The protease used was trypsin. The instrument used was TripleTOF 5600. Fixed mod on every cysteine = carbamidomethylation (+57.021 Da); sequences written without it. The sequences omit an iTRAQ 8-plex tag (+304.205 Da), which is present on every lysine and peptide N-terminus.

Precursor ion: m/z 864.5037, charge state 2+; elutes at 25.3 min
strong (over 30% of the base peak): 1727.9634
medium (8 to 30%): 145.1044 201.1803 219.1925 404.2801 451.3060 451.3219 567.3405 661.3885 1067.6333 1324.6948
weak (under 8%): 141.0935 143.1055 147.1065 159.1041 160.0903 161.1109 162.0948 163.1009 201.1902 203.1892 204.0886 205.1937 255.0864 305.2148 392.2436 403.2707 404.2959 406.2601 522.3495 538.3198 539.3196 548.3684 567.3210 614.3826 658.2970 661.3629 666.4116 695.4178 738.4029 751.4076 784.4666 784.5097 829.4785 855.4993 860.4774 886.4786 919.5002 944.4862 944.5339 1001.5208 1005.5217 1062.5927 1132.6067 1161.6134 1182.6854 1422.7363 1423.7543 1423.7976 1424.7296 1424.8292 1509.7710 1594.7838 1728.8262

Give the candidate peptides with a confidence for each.
VYVYDGLYK, 99%

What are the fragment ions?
{"451.3219": "y1", "614.3826": "y2", "1062.5927": "y6", "1324.6948": "y8", "404.2801": "b1", "567.3405": "b2", "666.4116": "b3", "829.4785": "b4", "944.4862": "b5", "1001.5208": "b6", "855.4993": "p-H2O++", "305.2148": "whole tag"}

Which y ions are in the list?
y1, y2, y6 and y8.